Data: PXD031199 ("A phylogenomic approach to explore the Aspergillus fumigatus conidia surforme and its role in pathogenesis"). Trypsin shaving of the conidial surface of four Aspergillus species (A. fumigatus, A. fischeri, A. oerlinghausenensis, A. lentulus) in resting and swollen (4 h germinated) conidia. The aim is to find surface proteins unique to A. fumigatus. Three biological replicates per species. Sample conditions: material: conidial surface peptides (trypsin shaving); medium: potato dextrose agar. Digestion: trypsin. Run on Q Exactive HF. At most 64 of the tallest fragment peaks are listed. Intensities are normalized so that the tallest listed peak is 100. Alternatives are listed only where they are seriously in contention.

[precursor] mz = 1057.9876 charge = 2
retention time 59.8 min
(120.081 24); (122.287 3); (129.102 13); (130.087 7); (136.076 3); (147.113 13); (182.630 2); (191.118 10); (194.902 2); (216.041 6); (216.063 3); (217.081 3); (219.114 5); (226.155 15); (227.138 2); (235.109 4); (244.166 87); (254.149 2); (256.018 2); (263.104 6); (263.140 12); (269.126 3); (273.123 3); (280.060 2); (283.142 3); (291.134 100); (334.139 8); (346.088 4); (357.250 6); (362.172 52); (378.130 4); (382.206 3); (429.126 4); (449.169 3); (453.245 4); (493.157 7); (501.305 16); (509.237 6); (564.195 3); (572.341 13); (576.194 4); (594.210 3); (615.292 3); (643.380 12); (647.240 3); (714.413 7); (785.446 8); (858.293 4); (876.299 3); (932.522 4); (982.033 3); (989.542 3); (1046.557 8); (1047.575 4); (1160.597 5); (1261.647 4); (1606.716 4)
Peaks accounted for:
y1 +K	147.113
y2 +P	244.166
y3 +I	357.250
y5 +GS	501.305
y6 +A	572.341
y7 +A	643.380
y8 +A	714.413
y9 +A	785.446
y10 +F	932.522
y11 +G	989.542
y12 +G	1046.557
y13 +N	1160.597
y14 +T	1261.647
y17 +DDD	1606.716
b2 +[Formyl]-YV	291.134
b3 +A	362.172
b4 +F	509.237
y1-H2O	129.102
y1-NH3	130.087
y2-H2O	226.155
y2-NH3	227.138
b2-H2O	273.123
a2	263.140
internal AF-CO	191.118
internal DT	217.081
internal AF	219.114
internal FD-CO	235.109
internal FD	263.104
internal AFD	334.139
internal DDD	346.088
internal FDD	378.130
internal AFDD	449.169
internal FDDD	493.157
F immonium	120.081
Y immonium	136.076
Sequence: [Formyl]-YVAFDDDTNGGFAAAAGSIPK, highly likely, 90%
Mods: formylation on the N-terminus
Molecular formula: C94H135N23O33
Error: +0.7 ppm
Bond coverage: 16 of 20
Order not fixed by the main ion series: Y1-V2, G17-S18